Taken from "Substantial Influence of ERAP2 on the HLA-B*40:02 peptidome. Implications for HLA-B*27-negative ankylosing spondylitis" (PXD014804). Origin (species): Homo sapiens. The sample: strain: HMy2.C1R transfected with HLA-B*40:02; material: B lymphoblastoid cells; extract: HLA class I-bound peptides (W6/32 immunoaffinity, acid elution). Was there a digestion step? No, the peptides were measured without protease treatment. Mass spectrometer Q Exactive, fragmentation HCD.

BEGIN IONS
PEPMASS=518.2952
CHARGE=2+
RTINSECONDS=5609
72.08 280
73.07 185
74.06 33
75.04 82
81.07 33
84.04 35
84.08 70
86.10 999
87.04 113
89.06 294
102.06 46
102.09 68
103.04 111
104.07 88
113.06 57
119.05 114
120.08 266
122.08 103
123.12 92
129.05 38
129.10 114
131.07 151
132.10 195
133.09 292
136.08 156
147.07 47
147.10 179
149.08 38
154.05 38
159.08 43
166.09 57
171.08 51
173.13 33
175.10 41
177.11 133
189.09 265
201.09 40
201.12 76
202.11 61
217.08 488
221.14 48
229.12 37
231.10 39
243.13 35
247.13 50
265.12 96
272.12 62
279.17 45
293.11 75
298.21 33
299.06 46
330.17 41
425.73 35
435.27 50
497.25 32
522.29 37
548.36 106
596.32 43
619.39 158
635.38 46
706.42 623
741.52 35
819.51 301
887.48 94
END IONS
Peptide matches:
* SEISALRFL, very high
Mods: none
Elemental formula: C47H78N12O14
Intensity explained: 49%
Backbone bonds with an ion: 7 of 8
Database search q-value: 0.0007
From protein: Vacuolar protein sorting-associated protein 33B (VPS33B, Q9H267)
Location: 579-587
Species: Homo sapiens
Order not fixed by the main ion series: S1-E2
Peak assignments:
ion	m/z
E-H2O immonium	84.04
L/I immonium	86.10
E immonium	102.06
F immonium	120.08
y1+	132.10
int SA	159.08
int IS-CO	173.13
a2+	189.09
int IS	201.12
b2+	217.08
int EI	243.13
y2+	279.17
b3+	330.17
y3+	435.27
y4+	548.36
y5+	619.39
y6+	706.42
y7+	819.51